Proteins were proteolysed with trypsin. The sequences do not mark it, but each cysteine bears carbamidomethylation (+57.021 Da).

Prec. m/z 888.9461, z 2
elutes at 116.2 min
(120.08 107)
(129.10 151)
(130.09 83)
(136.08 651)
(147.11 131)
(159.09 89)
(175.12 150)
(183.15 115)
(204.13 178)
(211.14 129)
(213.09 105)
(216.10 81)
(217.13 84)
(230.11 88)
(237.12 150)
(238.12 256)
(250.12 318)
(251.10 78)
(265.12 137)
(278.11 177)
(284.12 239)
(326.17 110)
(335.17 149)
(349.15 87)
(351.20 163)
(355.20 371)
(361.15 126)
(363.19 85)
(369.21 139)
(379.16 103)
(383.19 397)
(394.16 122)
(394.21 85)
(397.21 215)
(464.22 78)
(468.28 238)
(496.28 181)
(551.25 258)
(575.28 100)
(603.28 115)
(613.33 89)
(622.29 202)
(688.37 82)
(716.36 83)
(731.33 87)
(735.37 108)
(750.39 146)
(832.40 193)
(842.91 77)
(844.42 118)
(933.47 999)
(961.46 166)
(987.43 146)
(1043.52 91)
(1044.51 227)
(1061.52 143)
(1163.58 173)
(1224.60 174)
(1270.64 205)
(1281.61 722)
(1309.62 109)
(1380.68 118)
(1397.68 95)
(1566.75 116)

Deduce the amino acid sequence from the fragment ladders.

For the precursor at m/z 888.9461 in charge state 2+, the neutral mass is 1775.878 Da.

The y ions, taken from the C-terminus, build up from water plus a proton (19.018):
y1 147.11: +128.09 = K
y2 204.13: +57.02 = G
y3 335.17: +131.04 = M
y4 464.22: +129.05 = E
y5 551.25: +87.03 = S
y6 622.29: +71.04 = A
y7 735.37: +113.08 = L/I
y9 933.47: +198.10 = perhaps P + T (order unknown)
y10 1061.52: +128.05 = Q
y11 1224.60: +163.08 = Y
y12 1281.61: +57.01 = G
y13 1380.68: +99.07 = V
y 1566.75: +186.07 = perhaps W, or A + D, or E + G (order unknown)
From the end of the y ladder to the whole peptide (MH+): 210.13 = perhaps L/I + P (order unknown)

b series | from N-terminus | start H+ (1.007):
b2 211.14: +210.13 = perhaps L/I + P (order unknown)
b3 326.17: +115.03 = a mass that would fit D
b4 397.21: +71.04 = A
b5 496.28: +99.07 = V
b7 716.36: +220.08 = perhaps G + Y (order unknown)
b8 844.42: +128.06 = Q

Together the steps give [210.13][115.03]AVGYQ[198.10]LASEMGK, with each open stretch written as its mass. Each L may be isoleucine.

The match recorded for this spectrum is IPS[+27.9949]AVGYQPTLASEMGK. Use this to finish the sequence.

The gap of 210.13 is IP, calculated 210.137.
The gap of 115.03 is S[+27.9949], calculated 115.027.
The gap of 198.10 is PT, calculated 198.100.
The whole peptide comes to 1775.876 Da, against 1775.878 measured.

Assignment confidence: strong, 90%
Marked peaks: {"y9": 933.47, "y12": 1281.61, "Y immonium": 136.08, "int. PS[+27.9949]AV": 383.19, "y5": 551.25, "int. PS[+27.9949]A": 284.12, "a5": 468.28, "y10-NH3": 1044.51, "b4": 397.21, "y6": 622.29, "y16++": 832.40, "b5": 496.28, "y2": 204.13, "y11": 1224.60, "y1-H2O": 129.10, "y3": 335.17, "y10": 1061.52, "a4": 369.21, "y1": 147.11, "b2": 211.14, "b8": 844.42, "y13": 1380.68, "y15": 1566.75, "int. PS[+27.9949]AVGY": 603.28, "a2": 183.15, "b3": 326.17, "y7": 735.37, "int. PS[+27.9949]": 213.09, "y10-H2O": 1043.52, "int. GYQ": 349.15, "b7": 716.36, "y1-NH3": 130.09, "a7": 688.37, "y4": 464.22}